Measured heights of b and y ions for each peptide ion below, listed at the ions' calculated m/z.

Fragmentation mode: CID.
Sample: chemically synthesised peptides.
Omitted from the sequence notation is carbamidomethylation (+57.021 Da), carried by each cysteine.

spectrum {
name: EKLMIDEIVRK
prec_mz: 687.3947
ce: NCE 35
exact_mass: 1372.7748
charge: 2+
258.1448 / 15% = b2
303.2139 / 8% = y2
371.2289 / 38% = b3
402.2823 / 15% = y3
502.2694 / 31% = b4
515.3664 / 23% = y4
558.8259 / 54% = y9 2+
614.3419 / 69% = b10 2+
615.3535 / 15% = b5
622.8734 / 77% = y10 2+
644.4090 / 100% = y5
730.3804 / 38% = b6
759.4359 / 85% = y6
872.5200 / 69% = y7
1003.5605 / 85% = y8
1116.6445 / 62% = y9
1227.6765 / 15% = b10
}

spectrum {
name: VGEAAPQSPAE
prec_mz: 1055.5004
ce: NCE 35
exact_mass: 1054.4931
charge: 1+
316.1503 / 2% = y3
403.1823 / 8% = y4
428.2140 / 1% = b5
628.2937 / 100% = y6
653.3253 / 6% = b7
699.3308 / 15% = y7
740.3574 / 24% = b8
770.3679 / 5% = y8
837.4101 / 1% = b9
899.4105 / 2% = y9
908.4472 / 19% = b10
}

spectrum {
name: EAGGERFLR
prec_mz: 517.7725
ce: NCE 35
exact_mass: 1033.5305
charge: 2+
175.1190 / 17% = y1
201.0870 / 1% = b2
288.2030 / 6% = y2
296.1899 / 19% = y4 2+
389.2219 / 3% = y6 2+
417.7327 / 8% = y7 2+
435.2714 / 14% = y3
444.1725 / 2% = b5
453.2512 / 100% = y8 2+
591.3726 / 5% = y4
600.2736 / 4% = b6
747.3420 / 3% = b7
860.4261 / 23% = b8
}

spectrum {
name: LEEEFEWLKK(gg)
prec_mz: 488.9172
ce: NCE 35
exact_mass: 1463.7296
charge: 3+
243.1339 / 40% = b2
251.6710 / 1% = y3 2+
261.1557 / 9% = y1
344.7107 / 14% = y4 2+
372.1765 / 6% = b3
389.2507 / 24% = y2
409.2320 / 2% = y5 2+
482.7662 / 7% = y6 2+
501.2191 / 8% = b4
502.3347 / 22% = y3
547.2875 / 8% = y7 2+
602.7979 / 44% = b9 2+
611.8088 / 75% = y8 2+
648.2875 / 9% = b5
676.3301 / 100% = y9 2+
688.4141 / 23% = y4
777.3301 / 25% = b6
817.4567 / 5% = y5
963.4094 / 5% = b7
964.5251 / 4% = y6
1076.4935 / 1% = b8
}

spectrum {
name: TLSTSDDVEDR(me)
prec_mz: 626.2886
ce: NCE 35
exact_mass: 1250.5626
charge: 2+
189.1346 / 3% = y1
215.1390 / 15% = b2
302.1711 / 5% = b3
304.1616 / 4% = y2
403.2187 / 1% = b4
425.1829 / 1% = y7 2+
433.2041 / 10% = y3
490.2508 / 2% = b5
519.2227 / 25% = y9 2+
532.2725 / 6% = y4
575.7648 / 2% = y10 2+
605.2777 / 5% = b6
647.2995 / 7% = y5
720.3046 / 2% = b7
762.3264 / 15% = y6
819.3730 / 3% = b8
849.3585 / 24% = y7
948.4156 / 2% = b9
950.4061 / 19% = y8
1037.4382 / 100% = y9
1063.4426 / 4% = b10
}

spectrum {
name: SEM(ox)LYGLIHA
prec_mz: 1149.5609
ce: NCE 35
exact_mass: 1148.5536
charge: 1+
340.1979 / 4% = y3
364.1173 / 2% = b3
453.2820 / 5% = y4
477.2014 / 2% = b4
510.3035 / 21% = y5
640.2647 / 6% = b5
673.3668 / 15% = y6
697.2861 / 8% = b6
786.4509 / 8% = y7
810.3702 / 54% = b7
923.4543 / 41% = b8
933.4863 / 10% = y8
1060.5132 / 100% = b9
1062.5288 / 1% = y9
}

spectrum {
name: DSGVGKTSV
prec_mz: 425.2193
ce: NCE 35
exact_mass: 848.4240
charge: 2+
203.0663 / 11% = b2
205.1183 / 3% = y2
260.0877 / 6% = b3
306.1660 / 3% = y3
324.1898 / 3% = y7 2+
359.1561 / 53% = b4
366.6798 / 3% = b8 2+
367.7058 / 2% = y8 2+
416.1776 / 66% = b5
434.2609 / 3% = y4
491.2824 / 100% = y5
544.2725 / 4% = b6
590.3508 / 7% = y6
645.3203 / 3% = b7
647.3723 / 26% = y7
732.3522 / 12% = b8
}

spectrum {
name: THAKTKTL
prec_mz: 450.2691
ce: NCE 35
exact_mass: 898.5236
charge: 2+
233.1496 / 17% = y2
239.1139 / 71% = b2
310.1510 / 14% = b3
334.1979 / 42% = b6 2+
361.2445 / 1% = y3
384.7218 / 35% = b7 2+
399.7452 / 30% = y7 2+
438.2459 / 11% = b4
462.2922 / 4% = y4
539.2936 / 3% = b5
590.3872 / 22% = y5
661.4243 / 100% = y6
667.3886 / 24% = b6
}

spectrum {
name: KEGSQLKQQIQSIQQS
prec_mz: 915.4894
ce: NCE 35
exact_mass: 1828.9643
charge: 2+
315.1663 / 1% = b3
362.1670 / 4% = y3
402.1983 / 3% = b4
475.2511 / 1% = y4
514.2802 / 3% = b9 2+
530.2569 / 1% = b5
562.2831 / 3% = y5
570.8222 / 2% = b10 2+
594.3226 / 1% = y10 2+
634.8515 / 3% = b11 2+
643.3409 / 11% = b6
650.8646 / 1% = y11 2+
678.3675 / 3% = b12 2+
690.3417 / 9% = y6
714.8939 / 5% = y12 2+
734.9095 / 8% = b13 2+
758.4099 / 7% = y13 2+
771.4359 / 21% = b7
786.9207 / 3% = y14 2+
798.9388 / 32% = b14 2+
803.4258 / 9% = y7
851.4420 / 5% = y15 2+
862.9681 / 100% = b15 2+
899.4945 / 6% = b8
931.4843 / 1% = y8
1027.5531 / 12% = b9
1059.5430 / 6% = y9
1140.6372 / 31% = b10
1187.6378 / 10% = y10
1268.6957 / 26% = b11
1300.7219 / 5% = y11
1355.7278 / 6% = b12
1428.7805 / 14% = y12
1468.8118 / 30% = b13
1515.8125 / 9% = y13
1572.8340 / 3% = y14
1596.8704 / 3% = b14
}